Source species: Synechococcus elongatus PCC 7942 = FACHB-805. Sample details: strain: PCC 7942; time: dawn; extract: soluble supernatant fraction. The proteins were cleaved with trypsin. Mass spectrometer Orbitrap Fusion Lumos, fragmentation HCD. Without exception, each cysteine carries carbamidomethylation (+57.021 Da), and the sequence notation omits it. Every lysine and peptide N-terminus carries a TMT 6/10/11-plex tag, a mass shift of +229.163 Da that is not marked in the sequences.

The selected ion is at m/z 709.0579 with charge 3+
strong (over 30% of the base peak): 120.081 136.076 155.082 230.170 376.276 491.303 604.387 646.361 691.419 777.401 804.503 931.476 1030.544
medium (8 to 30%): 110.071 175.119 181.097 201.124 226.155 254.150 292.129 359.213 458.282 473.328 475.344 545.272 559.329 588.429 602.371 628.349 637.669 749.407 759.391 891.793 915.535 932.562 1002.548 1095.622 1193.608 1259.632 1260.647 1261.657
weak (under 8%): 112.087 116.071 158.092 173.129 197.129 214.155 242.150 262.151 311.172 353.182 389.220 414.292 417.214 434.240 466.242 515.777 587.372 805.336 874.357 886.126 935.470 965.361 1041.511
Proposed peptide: EVTSMPGVYQLSIDK
Assignment confidence: 0.99
Modified residues: only the fixed ones
Calculated mass: 2124.1542 Da
Mass error: -1.1 ppm
Measured neutral mass: 2124.152 Da
Stretches of unproven order: P6-G7
Ions assigned: y1 at 376.28; y2 at 491.30; y3 at 604.39; y4 at 691.42; y5 at 804.50; y6 at 932.56; y7 at 1095.62; b1 at 359.21; b2 at 458.28; b3 at 559.33; b4 at 646.36; b5 at 777.40; b7 at 931.48; b8 at 1030.54; b9 at 1193.61; y6-NH3 at 915.54; b4-H2O at 628.35; b5-H2O at 759.39; a5 at 749.41; a8 at 1002.55; int. PG at 155.08; int. VT-CO at 173.13; int. VT at 201.12; int. QL-CO at 214.16; int. QL at 242.15; int. PGV at 254.15; int. YQ at 292.13; int. PGVY at 417.21; int. PGVYQ at 545.27; immonium Y at 136.08; tag ion at 230.17